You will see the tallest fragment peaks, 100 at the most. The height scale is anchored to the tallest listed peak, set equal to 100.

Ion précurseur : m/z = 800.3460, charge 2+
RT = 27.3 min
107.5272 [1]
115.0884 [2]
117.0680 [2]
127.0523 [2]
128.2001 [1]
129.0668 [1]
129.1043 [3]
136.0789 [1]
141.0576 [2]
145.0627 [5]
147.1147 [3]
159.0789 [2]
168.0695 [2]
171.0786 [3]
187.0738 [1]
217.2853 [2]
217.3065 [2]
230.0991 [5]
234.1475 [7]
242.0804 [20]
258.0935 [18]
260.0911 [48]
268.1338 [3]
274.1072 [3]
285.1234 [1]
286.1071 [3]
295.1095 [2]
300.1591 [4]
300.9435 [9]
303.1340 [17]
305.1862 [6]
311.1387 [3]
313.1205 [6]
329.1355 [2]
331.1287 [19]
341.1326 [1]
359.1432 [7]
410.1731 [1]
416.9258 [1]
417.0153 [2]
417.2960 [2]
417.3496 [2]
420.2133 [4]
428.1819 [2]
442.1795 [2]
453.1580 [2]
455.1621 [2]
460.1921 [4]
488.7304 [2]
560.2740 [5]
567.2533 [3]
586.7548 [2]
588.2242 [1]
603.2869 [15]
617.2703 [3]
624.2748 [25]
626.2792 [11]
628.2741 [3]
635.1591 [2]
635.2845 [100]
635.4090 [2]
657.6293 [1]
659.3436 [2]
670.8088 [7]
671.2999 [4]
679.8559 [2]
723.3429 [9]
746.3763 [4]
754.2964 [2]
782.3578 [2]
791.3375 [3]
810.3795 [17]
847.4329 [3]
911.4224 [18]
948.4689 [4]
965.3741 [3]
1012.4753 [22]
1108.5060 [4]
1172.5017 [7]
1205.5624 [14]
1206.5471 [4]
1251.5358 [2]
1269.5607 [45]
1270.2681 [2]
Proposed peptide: GSDAPC[+57.0215]TTSVGM[+15.9949]DASK
Confidence: near certain
Mods: carbamidomethylation on C6 and oxidation on M12; Calculated monoisotopic mass: 1598.6552 Da; Bonds covered: 14 of 15; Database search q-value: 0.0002; Neutral mass: 1598.677 Da; Stretches of unproven order: G1-S2
Annotation:
635.2845 y12^2
260.0911 b3
1269.5607 y12
624.2748 y6
1012.4753 y10
242.0804 b3-H2O
331.1287 b4
258.0935 int(PC[+57.0215])
911.4224 y9
303.1340 a4
810.3795 y8
603.2869 y12-CH4SO^2
1205.5624 y12-CH4SO
626.2792 y12-H2O^2
723.3429 y7
234.1475 y2
1172.5017 y11
359.1432 int(PC[+57.0215]T)
670.8088 y13^2
313.1205 b4-H2O
305.1862 y3
560.2740 y6-CH4SO
145.0627 b2
230.0991 int(PC[+57.0215]-CO)
1108.5060 y11-CH4SO
420.2133 y4
746.3763 y8-CH4SO
948.4689 y10-CH4SO
460.1921 int(PC[+57.0215]TT)
147.1147 y1
129.1043 y1-H2O
791.3375 parent-H2O^2
274.1072 int(SDA)
567.2533 y5
159.0789 int(AS)
586.7548 y11^2
428.1819 b5
127.0523 b2-H2O
659.3436 y7-CH4SO
117.0680 a2
187.0738 int(DA)
410.1731 b5-H2O
341.1326 int(PC[+57.0215]T-H2O)

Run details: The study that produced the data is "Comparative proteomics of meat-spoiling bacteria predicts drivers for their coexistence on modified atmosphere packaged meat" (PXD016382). Sample details: material: bacterial cells; medium: meat simulation medium; time: exponential growth phase. Cleaved with trypsin. Instrument: Q Exactive HF-X; fragmentation: HCD.